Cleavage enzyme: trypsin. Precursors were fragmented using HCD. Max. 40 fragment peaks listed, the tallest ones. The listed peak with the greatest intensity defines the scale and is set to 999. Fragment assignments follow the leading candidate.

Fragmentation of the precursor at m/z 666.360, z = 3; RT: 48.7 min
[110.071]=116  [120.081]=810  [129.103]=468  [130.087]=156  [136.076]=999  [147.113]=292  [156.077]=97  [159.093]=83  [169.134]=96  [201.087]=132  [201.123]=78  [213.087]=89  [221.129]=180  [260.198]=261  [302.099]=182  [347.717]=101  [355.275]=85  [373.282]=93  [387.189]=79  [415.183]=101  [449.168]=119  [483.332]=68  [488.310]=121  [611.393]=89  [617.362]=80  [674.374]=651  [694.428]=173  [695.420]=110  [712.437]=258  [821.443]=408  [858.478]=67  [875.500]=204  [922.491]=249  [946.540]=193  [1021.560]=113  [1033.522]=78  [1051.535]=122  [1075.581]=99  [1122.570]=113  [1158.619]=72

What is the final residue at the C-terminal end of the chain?
That is lysine (K).

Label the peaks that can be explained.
[(136.076, "Imm-Y"), (120.081, "Imm-F"), (674.374, "y6"), (129.103, "y1-H2O"), (821.443, "y7"), (147.113, "y1"), (260.198, "y2"), (712.437, "b6"), (922.491, "y8"), (875.500, "b7"), (946.540, "b8"), (302.099, "GED internal"), (694.428, "b6-H2O"), (130.087, "y1-NH3"), (201.087, "AE internal"), (1051.535, "y9"), (488.310, "y4"), (449.168, "FGED internal"), (1122.570, "y10"), (347.717, "b6-H2O++"), (415.183, "GEDL internal"), (1075.581, "b9"), (169.134, "b3-H2O++"), (373.282, "y3"), (611.393, "b5"), (355.275, "b3"), (1033.522, "y9-H2O"), (1158.619, "b10-H2O"), (483.332, "b4"), (858.478, "b7-NH3")]

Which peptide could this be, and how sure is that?
KLIQQTYAETFGEDLLK
Confidence: 0.99

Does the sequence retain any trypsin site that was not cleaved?
Count: 1. Location: after K1.

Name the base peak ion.
The peak at m/z 136.076 is the ion Imm-Y, which here means the immonium ion of tyrosine.

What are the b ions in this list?
b3, b4, b5, b6, b7, b8 and b9.

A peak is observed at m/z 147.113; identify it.
The ion at m/z 147.113 is y1, corresponding to the last residue (K), charge 1+.